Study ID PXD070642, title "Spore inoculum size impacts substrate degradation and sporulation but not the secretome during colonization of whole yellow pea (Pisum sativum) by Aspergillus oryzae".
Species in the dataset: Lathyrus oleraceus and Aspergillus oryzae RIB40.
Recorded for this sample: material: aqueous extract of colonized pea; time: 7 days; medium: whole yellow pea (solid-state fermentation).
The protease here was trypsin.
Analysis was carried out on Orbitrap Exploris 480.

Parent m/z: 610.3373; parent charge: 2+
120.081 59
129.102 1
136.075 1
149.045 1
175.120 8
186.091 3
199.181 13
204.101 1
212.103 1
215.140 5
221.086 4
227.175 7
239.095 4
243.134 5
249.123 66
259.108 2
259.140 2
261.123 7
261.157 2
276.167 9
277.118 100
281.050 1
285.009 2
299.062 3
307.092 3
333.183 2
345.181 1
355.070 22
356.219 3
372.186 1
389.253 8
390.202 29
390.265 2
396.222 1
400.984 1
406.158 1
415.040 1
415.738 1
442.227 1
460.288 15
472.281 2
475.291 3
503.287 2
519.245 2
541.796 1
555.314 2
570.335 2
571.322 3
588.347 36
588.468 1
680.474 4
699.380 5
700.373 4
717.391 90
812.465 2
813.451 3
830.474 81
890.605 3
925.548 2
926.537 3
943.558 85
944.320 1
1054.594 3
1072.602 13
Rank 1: FELLEQALTR
ID confidence: 0.99
Other possibilities: none close
PTMs: none | Chemical formula: C55H90N14O17 | Theoretical neutral mass: 1218.6608 Da | Precursor mass error: -0.6 ppm | Intensity explained: 89% | Bond coverage: 9 of 9 | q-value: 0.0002 | Protein: DNA, SC111 (AO090701000867, Q2U7E8) | Observed mass: 1218.660 Da | Order not fixed by the main ion series: none
Interpreted peaks: 120.08 imm. F, 175.12 y1, 199.18 int. LL-CO, 215.14 int. LT, 227.18 int. LL, 243.13 int. EL, 249.12 a2, 259.11 b2-H2O, 259.14 y2-NH3, 276.17 y2, 277.12 b2, 356.22 int. ELL, 389.25 y3, 390.20 b3, 415.74 y7^2, 442.23 int. LEQA, 460.29 y4, 472.28 y8^2, 475.29 a4, 503.29 b4, 570.34 y5-H2O, 571.32 y5-NH3, 588.35 y5, 699.38 y6-H2O, 717.39 y6, 812.47 y7-H2O, 813.45 y7-NH3, 830.47 y7, 925.55 y8-H2O, 926.54 y8-NH3, 943.56 y8, 1054.59 y9-H2O, 1072.60 y9